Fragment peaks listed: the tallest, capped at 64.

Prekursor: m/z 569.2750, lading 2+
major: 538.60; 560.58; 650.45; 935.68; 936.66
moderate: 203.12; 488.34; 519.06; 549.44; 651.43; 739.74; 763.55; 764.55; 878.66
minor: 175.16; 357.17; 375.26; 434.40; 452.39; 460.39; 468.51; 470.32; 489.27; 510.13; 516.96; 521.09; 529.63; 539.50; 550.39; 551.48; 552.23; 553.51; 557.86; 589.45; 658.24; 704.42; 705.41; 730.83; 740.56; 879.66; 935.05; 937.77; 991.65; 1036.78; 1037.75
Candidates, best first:
  TTGDITDTWK	99%
Molecular formula: C49H76N12O19 | Theoretical neutral mass: 1136.5350 Da | Bond coverage: 7 of 9 | Residues the ladder does not order: T8-K10
Fragment matches: 434.40 [y3]; 549.44 [y4]; 650.45 [y5]; 763.55 [y6]; 878.66 [y7]; 935.68 [y8]; 519.06 [y9(2+)]; 203.12 [b2]; 375.26 [b4]; 488.34 [b5]; 589.45 [b6]; 704.42 [b7]; 470.32 [b5-H2O]; 175.16 [a2]; 560.58 [parent-H2O(2+)]; 489.27 [b5 isotope]; 550.39 [y4 isotope]; 651.43 [y5 isotope]; 705.41 [b7 isotope]; 764.55 [y6 isotope]; 879.66 [y7 isotope]; 936.66 [y8 isotope]

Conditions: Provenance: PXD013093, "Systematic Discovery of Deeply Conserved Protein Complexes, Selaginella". The biological material was derived from Selaginella moellendorffii. Recorded for this sample: run type: fraction series; material: green tissue; extract: native protein extract, size exclusion chromatography; fraction: SEC fraction 26. The peptides result from digestion with trypsin. Instrument for these spectra: Orbitrap Fusion Lumos. Low-resolution MS/MS; allow 0.5 m/z on fragment masses.